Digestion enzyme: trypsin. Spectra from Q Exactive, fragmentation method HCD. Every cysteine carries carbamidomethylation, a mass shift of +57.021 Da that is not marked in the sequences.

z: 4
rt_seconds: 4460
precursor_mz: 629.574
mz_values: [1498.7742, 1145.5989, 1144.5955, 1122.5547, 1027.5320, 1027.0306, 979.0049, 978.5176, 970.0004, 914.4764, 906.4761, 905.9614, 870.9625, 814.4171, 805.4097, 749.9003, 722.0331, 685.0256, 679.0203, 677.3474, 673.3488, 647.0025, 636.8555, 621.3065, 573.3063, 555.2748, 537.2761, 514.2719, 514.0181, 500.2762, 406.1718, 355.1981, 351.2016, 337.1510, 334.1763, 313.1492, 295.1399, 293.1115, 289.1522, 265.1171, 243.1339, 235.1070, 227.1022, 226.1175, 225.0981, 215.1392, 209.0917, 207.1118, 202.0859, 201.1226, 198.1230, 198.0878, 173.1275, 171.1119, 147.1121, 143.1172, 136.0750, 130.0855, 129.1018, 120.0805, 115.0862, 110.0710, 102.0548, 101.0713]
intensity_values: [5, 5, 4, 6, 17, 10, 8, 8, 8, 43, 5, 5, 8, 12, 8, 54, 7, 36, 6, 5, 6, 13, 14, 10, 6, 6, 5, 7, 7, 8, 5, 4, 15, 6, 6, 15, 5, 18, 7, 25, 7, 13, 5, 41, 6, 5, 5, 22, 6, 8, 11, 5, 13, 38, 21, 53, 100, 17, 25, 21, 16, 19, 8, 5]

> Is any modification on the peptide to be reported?
No reportable modification.

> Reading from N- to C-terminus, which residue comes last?
K = lysine.

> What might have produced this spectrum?
VAYEPQSLEPEKPRENPSIGFK, 0.99

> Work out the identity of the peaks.
| m/z | ion |
|---|---|
| 101.0713 | imm. Q |
| 102.0548 | imm. E |
| 120.0805 | imm. F |
| 129.1018 | y(1)-H2O |
| 130.0855 | y(1)-NH3 |
| 136.0750 | imm. Y |
| 143.1172 | a(2) |
| 147.1121 | y(1) |
| 171.1119 | b(2) |
| 173.1275 | internal-SL-CO |
| 198.1230 | internal-PQ-CO |
| 201.1226 | internal-SL |
| 207.1118 | internal-AY-CO |
| 209.0917 | internal-EP-H2O |
| 215.1392 | internal-LE-CO |
| 226.1175 | internal-PQ |
| 227.1022 | internal-EP |
| 235.1070 | internal-AY |
| 243.1339 | internal-LE |
| 265.1171 | internal-YE-CO |
| 293.1115 | internal-YE |
| 295.1399 | internal-PQS-H2O |
| 313.1492 | internal-PQS |
| 334.1763 | b(3) |
| 351.2016 | y(3) |
| 355.1981 | internal-PEK |
| 500.2762 | y(13)^3 |
| 555.2748 | internal-PQSLE |
| 636.8555 | y(11)^2 |
| 677.3474 | b(12)-H2O^2 |
| 685.0256 | y(18)^3 |
| 749.9003 | y(13)^2 |
| 805.4097 | y(14)-H2O^2 |
| 814.4171 | y(14)^2 |
| 870.9625 | y(15)^2 |
| 905.9614 | y(16)-NH3^2 |
| 914.4764 | y(16)^2 |
| 970.0004 | y(17)-NH3^2 |
| 978.5176 | y(17)^2 |
| 1027.0306 | y(18)^2 |
| 1027.5320 | y(18)^2 13C |
| 1144.5955 | y(10) |
| 1145.5989 | y(10) 13C |
| 1498.7742 | y(13) |

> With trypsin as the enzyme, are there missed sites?
1, located after R14.

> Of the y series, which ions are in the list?
y1, y3, y10, y11, y13, y14, y15, y16, y17 and y18.